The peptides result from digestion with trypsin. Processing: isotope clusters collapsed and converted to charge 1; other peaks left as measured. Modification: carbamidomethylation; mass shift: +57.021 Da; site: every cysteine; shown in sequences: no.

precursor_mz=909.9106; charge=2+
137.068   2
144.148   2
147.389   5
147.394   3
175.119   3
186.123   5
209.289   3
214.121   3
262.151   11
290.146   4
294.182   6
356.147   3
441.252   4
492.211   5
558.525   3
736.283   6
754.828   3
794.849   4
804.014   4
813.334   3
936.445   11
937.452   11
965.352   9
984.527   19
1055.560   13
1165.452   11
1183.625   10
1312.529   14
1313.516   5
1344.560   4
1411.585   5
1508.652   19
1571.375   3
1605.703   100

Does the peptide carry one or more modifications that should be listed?
Negative.

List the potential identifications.
NVPPVFSINDEDDDSR
Posterior probability: 99%

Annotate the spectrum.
{"y1": 175.12, "y2": 262.15, "y4": 492.21, "y6": 736.28, "y8": 965.35, "y10": 1165.45, "y11": 1312.53, "y12": 1411.59, "y13": 1508.65, "y13^2": 754.83, "y14": 1605.70, "b2": 214.12, "y14-17^2": 794.85, "a2": 186.12, "internal VPP": 294.18, "internal PPVF": 441.25}